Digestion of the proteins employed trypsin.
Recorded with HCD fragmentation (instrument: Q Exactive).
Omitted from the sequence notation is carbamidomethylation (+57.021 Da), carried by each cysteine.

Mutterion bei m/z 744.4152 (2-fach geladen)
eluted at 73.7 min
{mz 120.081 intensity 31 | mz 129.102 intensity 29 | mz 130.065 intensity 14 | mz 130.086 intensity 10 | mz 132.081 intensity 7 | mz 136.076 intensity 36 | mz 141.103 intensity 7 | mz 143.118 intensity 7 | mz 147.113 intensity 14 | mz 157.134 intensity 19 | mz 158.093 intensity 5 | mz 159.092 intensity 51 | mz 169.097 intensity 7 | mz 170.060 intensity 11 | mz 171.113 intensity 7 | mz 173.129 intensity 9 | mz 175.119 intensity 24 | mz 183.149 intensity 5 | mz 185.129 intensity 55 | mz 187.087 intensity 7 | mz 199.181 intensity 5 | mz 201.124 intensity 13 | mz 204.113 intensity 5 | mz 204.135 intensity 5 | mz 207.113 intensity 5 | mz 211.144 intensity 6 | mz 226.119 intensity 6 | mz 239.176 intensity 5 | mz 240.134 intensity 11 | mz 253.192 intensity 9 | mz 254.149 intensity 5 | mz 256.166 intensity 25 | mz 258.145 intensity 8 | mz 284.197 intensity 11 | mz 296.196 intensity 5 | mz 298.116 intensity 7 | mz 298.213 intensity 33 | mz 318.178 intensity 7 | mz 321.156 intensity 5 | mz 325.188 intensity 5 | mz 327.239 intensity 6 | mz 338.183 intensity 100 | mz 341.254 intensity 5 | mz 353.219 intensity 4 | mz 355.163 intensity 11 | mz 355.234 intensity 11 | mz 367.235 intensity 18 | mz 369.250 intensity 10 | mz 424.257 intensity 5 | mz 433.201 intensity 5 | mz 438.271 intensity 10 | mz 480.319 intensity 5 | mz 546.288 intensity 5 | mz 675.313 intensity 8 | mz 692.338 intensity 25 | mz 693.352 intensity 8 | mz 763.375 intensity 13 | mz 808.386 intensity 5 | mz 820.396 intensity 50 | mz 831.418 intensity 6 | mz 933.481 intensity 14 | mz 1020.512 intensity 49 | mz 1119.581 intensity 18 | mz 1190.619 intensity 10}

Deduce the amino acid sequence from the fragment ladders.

Since the precursor at m/z 744.4152 has charge 2+, its neutral mass is 1486.816 Da.

From the C-terminus, the y series, with water plus one proton (19.018) as its origin:
y1 175.119: +156.101 = R
y2 338.183: +163.064 = Y
y ion 692.338: +354.155 = an unresolved gap
y ion 763.375: +71.037 = A
y ion 820.396: +57.021 = G
y ion 933.481: +113.085 = L/I
y ion 1020.512: +87.031 = S
y ion 1119.581: +99.069 = V
y ion 1190.619: +71.038 = A
Subtract the last y ion from the whole peptide (MH+): 297.20 = an unresolved gap

With a proton (1.007) as the starting point, the b ladder from the N-terminus reads:
b2 185.129: +184.122 = maybe A + L/I; order not shown
b3 298.213: +113.084 = L/I
b4 369.250: +71.037 = A

Partial sequence: [gap 184.122]LAVSLGA[gap 354.155]YR. Leu and Ile weigh the same, so both are written L.

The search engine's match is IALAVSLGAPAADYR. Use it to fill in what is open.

184.122: IA, 184.121 by calculation
354.155: PAAD, 354.154 by calculation
The whole peptide comes to 1486.814 Da, against 1486.816 measured.

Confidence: very strong
Peak identities:
y1: 175.119
y2: 338.183
y6: 692.338
y7: 763.375
y8: 820.396
y9: 933.481
y10: 1020.512
y11: 1119.581
y12: 1190.619
b2: 185.129
b3: 298.213
b4: 369.250
y1-NH3: 158.093
y2-NH3: 321.156
y6-NH3: 675.313
a2: 157.134
a4: 341.254
int(AP-CO): 141.103
int(AV-CO): 143.118
int(AP): 169.097
int(AV): 171.113
int(SL-CO): 173.129
int(SL): 201.124
int(GAP): 226.119
int(APA): 240.134
int(ALA): 256.166
int(AVS): 258.145
int(LAV): 284.197
int(PAAD): 355.163
int(ALAV): 355.234
imm(Y): 136.076